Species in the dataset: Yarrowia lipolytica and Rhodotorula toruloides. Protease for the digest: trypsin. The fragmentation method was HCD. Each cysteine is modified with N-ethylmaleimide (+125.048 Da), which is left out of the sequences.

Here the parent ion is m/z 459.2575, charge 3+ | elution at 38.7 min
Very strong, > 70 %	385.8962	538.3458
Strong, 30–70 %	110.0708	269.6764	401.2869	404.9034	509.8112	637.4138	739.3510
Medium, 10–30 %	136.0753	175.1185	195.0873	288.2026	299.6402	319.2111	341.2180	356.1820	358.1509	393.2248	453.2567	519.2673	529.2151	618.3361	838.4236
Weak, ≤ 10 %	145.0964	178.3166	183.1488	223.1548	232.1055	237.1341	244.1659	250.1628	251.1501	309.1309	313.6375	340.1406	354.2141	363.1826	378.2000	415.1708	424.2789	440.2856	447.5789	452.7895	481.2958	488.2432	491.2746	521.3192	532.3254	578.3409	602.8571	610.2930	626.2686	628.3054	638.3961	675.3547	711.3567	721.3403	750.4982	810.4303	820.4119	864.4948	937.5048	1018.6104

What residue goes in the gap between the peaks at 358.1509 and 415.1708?
Difference 57.0199, in line with glycine (G) (residue mass 57.0215).

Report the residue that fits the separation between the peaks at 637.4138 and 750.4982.
The step is 113.0844; leucine or isoleucine (L/I) has residue mass 113.0841 and matches it.

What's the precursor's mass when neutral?
Using (m/z − 1.00728) × 3, the mass is 1374.751 Da.

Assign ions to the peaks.
- y1, 175.1185
- y2, 288.2026
- y3, 401.2869
- y4, 538.3458
- y4++, 269.6764
- y5, 637.4138
- y5++, 319.2111
- y6, 750.4982
- y7++, 424.2789
- y8++, 452.7895
- y9++, 481.2958
- y10, 1018.6104
- y10++, 509.8112
- y11++, 578.3409
- y11+++, 385.8962
- y12+++, 404.9034
- b3, 358.1509
- b4, 415.1708
- b6, 529.2151
- b7, 626.2686
- b7++, 313.6375
- b8, 739.3510
- b9, 838.4236
- b10++, 488.2432
- y4-NH3, 521.3192
- b3-H2O, 340.1406
- b8-H2O, 721.3403
- b9-H2O, 820.4119
- a8, 711.3567
- a9, 810.4303
- prec-H2O+++, 453.2567
- internal GH, 195.0873
- internal HI-CO, 223.1548
- internal VH, 237.1341
- internal HI, 251.1501
- internal GHGG, 309.1309
- imm. H, 110.0708
- imm. Y, 136.0753

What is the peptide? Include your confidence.
YGHGGGPIVHIIR
Match confidence: near certain
Competing matches: none